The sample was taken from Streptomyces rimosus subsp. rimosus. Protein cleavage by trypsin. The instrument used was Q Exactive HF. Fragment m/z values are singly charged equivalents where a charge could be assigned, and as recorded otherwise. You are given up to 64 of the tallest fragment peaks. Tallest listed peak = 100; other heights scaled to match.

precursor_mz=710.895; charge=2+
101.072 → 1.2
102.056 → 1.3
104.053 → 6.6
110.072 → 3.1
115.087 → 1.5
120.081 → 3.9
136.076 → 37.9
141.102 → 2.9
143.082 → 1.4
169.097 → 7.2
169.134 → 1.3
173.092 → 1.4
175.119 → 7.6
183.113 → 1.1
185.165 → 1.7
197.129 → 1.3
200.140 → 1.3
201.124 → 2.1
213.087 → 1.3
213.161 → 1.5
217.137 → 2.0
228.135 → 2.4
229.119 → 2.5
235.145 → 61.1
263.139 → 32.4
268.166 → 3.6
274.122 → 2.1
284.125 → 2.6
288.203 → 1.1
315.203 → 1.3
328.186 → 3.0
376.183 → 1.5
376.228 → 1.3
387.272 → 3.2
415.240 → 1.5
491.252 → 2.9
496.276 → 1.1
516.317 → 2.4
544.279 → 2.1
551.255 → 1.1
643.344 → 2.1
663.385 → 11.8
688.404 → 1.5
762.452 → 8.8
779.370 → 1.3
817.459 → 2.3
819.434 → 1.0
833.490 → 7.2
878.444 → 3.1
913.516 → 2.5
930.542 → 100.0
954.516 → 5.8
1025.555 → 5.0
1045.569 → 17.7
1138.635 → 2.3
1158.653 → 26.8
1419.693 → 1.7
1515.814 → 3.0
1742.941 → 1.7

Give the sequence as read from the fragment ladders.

Precursor record: m/z 710.895 | charge 2+ | neutral mass 1419.775 Da.

The y ions, taken from the C-terminus, build up from water plus a proton (19.018):
y1 175.119: +156.101 = R
y2 288.203: +113.084 = L/I
y3 387.272: +99.069 = V
y4 516.317: +129.045 = E
y5 663.385: +147.068 = F
y6 762.452: +99.067 = V
y7 833.490: +71.038 = A
y8 930.542: +97.052 = P
y9 1045.569: +115.027 = D
y10 1158.653: +113.084 = L/I
Remaining mass between the last y ion and MH+: 262.13 = perhaps V + Y (order unknown)

b fragments, read from the N-terminus, starting with one proton (1.007):
b2 263.139: +262.132 = perhaps V + Y (order unknown)
b3 376.228: +113.089 = L/I
b4 491.252: +115.024 = D

From these steps alone: [gap 262.132]LDPAVFEVLR. L = Leu or Ile.

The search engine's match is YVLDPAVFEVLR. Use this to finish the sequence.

YV accounts for the 262.132 gap (calc. 262.132).
Total: 1419.776 Da calculated, 1419.775 Da from the precursor.

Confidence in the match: 0.99
Marked peaks: {"y8": 930.54, "a2": 235.15, "immonium Y": 136.08, "b2": 263.14, "y10": 1158.65, "y9": 1045.57, "y5": 663.39, "y6": 762.45, "y1": 175.12, "y7": 833.49, "int(PA)": 169.10, "immonium F": 120.08, "int(PAV)": 268.17, "y3": 387.27, "int(VLD)": 328.19, "b4": 491.25, "int(PA-CO)": 141.10, "int(DPA)": 284.13, "y8-NH3": 913.52, "int(LD)": 229.12, "y4": 516.32, "int(PAVFEV)": 643.34, "int(LD-CO)": 201.12, "int(PAVFE)": 544.28, "int(VL-CO)": 185.17, "int(VL)": 213.16, "immonium E": 102.06, "b3": 376.23, "int(DP)": 213.09, "y2": 288.20}